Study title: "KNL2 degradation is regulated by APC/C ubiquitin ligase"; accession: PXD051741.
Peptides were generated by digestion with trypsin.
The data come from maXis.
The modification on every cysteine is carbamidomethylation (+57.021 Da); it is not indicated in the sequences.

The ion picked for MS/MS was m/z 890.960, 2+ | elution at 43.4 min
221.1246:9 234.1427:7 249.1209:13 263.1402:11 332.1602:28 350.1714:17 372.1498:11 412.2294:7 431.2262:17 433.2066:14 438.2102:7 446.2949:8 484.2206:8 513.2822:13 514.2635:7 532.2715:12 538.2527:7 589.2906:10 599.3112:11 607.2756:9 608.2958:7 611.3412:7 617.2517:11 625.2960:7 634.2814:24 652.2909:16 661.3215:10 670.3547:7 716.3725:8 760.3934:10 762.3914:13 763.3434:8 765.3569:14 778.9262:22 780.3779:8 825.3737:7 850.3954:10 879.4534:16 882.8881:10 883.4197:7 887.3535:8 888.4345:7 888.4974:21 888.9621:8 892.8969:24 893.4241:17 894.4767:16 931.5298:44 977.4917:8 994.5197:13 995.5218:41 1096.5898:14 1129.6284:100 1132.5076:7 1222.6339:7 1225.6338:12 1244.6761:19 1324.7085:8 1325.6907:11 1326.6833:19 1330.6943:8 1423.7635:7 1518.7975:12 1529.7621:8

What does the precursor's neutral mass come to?
1779.905 Da, found by subtracting 1.00728 from the m/z and multiplying the difference by 2.

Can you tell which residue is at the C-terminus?
Lysine [K].

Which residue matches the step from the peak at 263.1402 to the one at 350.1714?
For a gap of 87.0312, the match is serine (S), with residue mass 87.0320.

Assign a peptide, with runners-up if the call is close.
* YVSTSNPTPMASVLVSK (secure)

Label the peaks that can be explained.
1129.6284 y11 | 931.5298 y9 | 332.1602 b3-H2O | 634.2814 b6-H2O | 350.1714 b3 | 652.2909 b6 | 433.2066 b4-H2O | 1518.7975 y15 | 263.1402 b2 | 850.3954 b8 | 446.2949 y4 | 716.3725 y14++ | 1529.7621 b15-H2O | 1330.6943 y13 | 1132.5076 b11-NH3 | 538.2527 b5 | 234.1427 y2

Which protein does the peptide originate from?
Pentatricopeptide repeat-containing protein At3g54980, mitochondrial (At3g54980, Q9SV46), residues 133 to 149 (shared; other genes: 1).